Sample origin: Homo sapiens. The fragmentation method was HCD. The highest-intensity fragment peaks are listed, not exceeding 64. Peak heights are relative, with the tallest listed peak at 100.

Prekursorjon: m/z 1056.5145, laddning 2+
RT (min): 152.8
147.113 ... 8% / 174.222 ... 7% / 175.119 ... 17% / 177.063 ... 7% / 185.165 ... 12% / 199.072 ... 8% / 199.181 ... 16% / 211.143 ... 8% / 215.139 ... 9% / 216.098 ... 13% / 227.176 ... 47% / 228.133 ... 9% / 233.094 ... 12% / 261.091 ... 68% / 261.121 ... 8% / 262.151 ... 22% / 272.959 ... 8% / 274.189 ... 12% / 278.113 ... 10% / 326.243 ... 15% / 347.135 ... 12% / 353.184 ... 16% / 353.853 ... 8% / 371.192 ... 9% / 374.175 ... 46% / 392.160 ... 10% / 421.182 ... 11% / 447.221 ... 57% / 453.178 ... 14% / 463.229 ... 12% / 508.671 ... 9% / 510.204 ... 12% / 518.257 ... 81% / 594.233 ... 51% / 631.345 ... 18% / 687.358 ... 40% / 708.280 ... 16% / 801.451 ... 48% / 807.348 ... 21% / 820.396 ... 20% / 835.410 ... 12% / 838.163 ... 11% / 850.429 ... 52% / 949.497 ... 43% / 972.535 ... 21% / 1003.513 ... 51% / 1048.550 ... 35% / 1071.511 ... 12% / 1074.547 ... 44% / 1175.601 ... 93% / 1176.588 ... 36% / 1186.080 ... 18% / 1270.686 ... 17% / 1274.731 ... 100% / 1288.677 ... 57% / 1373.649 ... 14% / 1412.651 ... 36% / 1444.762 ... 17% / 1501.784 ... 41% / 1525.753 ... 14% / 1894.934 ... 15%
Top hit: [Acetyl]-AYGGGYGGVLTASDGLLAGNEK
Match confidence: firm, 99%
Alternatives: -
Modified residues: acetylation on the N-terminus
Formula: C92H142N24O33
Theoretical neutral mass: 2111.0171 Da
Source protein: Keratin, type I cytoskeletal 19 (KRT19, P08727)
Neutral mass: 2111.014 Da
Ions assigned:
- y1, 147.11
- y4, 447.22
- y5, 518.26
- y6, 631.35
- y8, 801.45
- y10, 1003.51
- y11, 1074.55
- y12, 1175.60
- y13, 1288.68
- y15, 1444.76
- y16, 1501.78
- y13-H2O, 1270.69
- internal YGG, 278.11